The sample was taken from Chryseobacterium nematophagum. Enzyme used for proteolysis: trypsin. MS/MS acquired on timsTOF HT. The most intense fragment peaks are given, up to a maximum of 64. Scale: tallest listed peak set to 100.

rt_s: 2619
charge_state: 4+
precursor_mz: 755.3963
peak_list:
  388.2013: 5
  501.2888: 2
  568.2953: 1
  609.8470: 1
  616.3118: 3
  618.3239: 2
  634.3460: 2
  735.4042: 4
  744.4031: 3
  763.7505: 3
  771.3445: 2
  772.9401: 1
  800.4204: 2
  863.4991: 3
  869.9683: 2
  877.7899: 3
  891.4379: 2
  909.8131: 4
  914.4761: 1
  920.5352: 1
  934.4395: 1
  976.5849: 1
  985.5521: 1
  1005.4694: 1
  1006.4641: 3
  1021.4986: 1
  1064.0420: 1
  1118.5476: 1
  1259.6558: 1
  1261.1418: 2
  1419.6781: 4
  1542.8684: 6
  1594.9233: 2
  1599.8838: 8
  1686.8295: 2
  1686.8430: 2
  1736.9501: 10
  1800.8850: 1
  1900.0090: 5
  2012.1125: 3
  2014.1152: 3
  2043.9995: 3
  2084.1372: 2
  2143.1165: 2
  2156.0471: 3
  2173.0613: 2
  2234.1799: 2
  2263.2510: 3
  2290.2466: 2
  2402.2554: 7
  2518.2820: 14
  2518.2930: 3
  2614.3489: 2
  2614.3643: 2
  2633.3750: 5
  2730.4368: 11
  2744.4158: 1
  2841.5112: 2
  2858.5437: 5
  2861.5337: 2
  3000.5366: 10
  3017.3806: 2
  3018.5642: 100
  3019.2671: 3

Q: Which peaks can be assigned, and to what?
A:
ion	m/z
b3	388.20
b4	501.29
y10²⁺	609.85
b5	616.31
y6	735.40
y19³⁺	744.40
b7-NH3	771.34
y7	863.50
y23³⁺	877.79
y8	976.58
b9	1006.46
y22²⁺	1259.66
b12	1419.68
y13	1542.87
y14	1599.88
b15	1686.83
y15	1736.95
b16	1800.89
y16	1900.01
y18	2084.14
b19	2156.05
y22	2518.28
y23-NH3	2614.35
y24	2730.44
y25-NH3	2841.51
y25	2858.54
p	3018.56

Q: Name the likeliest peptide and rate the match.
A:
* C[Carbamidomethyl]KVIDN[Deamidated]GFAIYHGPINQNLKFENVVK: 90%

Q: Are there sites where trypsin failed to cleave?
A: Yes; the enzyme missed 2, after K2 and K20.

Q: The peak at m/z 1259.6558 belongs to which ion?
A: The peak at m/z 1259.6558 is the ion y22²⁺, which here means the last 22 residues (DNGFAIYHGPINQNLKFENVVK), charge 2+.

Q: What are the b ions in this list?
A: b3, b4, b5, b9, b12, b15, b16 and b19.